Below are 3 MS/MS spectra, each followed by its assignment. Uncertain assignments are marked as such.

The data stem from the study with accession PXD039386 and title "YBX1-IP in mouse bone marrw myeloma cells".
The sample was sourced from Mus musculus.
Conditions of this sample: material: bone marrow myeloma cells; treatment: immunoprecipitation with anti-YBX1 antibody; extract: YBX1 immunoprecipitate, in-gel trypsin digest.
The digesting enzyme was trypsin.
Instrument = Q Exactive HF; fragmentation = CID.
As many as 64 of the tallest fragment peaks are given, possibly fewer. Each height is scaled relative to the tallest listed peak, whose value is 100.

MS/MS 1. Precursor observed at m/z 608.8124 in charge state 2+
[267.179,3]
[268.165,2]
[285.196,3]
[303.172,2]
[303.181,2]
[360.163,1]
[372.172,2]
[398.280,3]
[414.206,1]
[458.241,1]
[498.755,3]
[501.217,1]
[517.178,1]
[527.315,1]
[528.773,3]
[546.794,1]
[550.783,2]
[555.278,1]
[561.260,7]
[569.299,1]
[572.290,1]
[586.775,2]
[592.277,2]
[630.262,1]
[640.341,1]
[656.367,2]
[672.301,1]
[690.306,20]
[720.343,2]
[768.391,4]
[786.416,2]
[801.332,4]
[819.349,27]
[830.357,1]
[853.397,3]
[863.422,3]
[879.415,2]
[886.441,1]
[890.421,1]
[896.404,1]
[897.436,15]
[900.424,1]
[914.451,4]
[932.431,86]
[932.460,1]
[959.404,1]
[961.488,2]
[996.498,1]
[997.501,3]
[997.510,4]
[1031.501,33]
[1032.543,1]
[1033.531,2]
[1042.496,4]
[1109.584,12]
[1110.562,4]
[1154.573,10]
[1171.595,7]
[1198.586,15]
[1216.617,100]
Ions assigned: 267.179 -> b2-H2O, 268.165 -> b2-NH3, 285.196 -> b2, 303.181 -> y2, 398.280 -> b3, 414.206 -> y3-H2O, 501.217 -> internal LEEE, 517.178 -> internal EEEE, 527.315 -> b4, 561.260 -> y4, 656.367 -> b5, 672.301 -> y5-H2O, 690.306 -> y5, 768.391 -> b6-NH3, 801.332 -> y6-H2O, 819.349 -> y6, 897.436 -> b7-NH3, 914.451 -> b7, 932.431 -> y7, 1031.501 -> y8, 1042.496 -> b8, 1216.617 -> p
First choice: K(cam)VLEEEEQR [tentative] or (cam)-KVLEEEEQR [doubtful]
The site of the modification is ambiguous.

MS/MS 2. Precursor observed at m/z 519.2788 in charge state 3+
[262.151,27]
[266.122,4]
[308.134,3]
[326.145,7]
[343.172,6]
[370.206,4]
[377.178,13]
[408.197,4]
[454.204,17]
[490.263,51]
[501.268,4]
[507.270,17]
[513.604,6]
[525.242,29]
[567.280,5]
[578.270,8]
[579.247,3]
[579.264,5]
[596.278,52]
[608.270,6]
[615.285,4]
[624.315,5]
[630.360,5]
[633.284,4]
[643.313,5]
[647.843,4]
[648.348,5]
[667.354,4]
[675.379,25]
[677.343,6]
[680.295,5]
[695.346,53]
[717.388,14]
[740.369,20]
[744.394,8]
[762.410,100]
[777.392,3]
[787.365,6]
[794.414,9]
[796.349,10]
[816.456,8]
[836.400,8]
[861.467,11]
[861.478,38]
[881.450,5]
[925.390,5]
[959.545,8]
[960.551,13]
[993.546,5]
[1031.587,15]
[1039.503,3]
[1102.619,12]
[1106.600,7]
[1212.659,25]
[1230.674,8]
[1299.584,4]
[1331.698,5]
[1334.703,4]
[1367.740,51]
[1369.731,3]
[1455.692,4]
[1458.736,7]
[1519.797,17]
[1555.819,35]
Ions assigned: 262.151 -> y2, 266.122 -> internal HQ, 308.134 -> b3-H2O, 326.145 -> b3, 370.206 -> internal QAAV, 377.178 -> y3, 408.197 -> internal HQAA, 454.204 -> b4, 490.263 -> y4, 501.268 -> internal SK(cam)ID, 513.604 -> p-NH3^3, 525.242 -> b5, 578.270 -> b6-H2O, 579.247 -> b6-NH3, 596.278 -> b6, 647.843 -> b12^2, 648.348 -> b12^2 iso1, 667.354 -> a7, 675.379 -> y5, 677.343 -> b7-H2O, 695.346 -> b7, 744.394 -> y6-H2O, 762.410 -> y6, 777.392 -> b8-NH3, 794.414 -> b8, 861.478 -> y7, 881.450 -> b9, 960.551 -> y8, 1031.587 -> y9, 1102.619 -> y10, 1212.659 -> y11-H2O, 1230.674 -> y11, 1367.740 -> y12, 1555.819 -> p
First choice: STHQAAVVSK(cam)IDSR [fairly confident]
Elemental formula: C64H110N22O23
Order not shown by the fragments: S1-T2, S13-R14

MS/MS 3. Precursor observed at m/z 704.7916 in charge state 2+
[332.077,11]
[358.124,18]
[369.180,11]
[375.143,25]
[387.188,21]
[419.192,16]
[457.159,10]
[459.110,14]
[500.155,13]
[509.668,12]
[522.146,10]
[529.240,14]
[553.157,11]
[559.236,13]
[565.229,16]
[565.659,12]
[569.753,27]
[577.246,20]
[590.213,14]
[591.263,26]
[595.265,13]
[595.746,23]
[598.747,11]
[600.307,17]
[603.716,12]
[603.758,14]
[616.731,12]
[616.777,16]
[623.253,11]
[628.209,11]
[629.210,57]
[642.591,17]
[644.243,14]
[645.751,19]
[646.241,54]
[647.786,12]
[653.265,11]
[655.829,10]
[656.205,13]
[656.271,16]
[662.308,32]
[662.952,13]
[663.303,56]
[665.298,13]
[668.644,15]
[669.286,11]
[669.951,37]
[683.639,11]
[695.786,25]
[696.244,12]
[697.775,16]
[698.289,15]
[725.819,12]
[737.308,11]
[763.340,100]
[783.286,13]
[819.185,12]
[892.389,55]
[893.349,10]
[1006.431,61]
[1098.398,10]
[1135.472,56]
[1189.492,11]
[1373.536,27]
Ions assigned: 387.188 -> y3-H2O, 500.155 -> b5-NH3, 559.236 -> y10-H2O^2, 591.263 -> y5, 603.758 -> y11^2, 629.210 -> b6-NH3, 646.241 -> b6, 662.308 -> y6, 695.786 -> p-H2O^2, 763.340 -> y7, 892.389 -> y8, 1006.431 -> y9, 1135.472 -> y10, 1189.492 -> y11-NH3
First choice: DSAENETAEGEEK [confident]
Elemental formula: C54H85N15O29
Order not shown by the fragments: D1-S2, E9-K13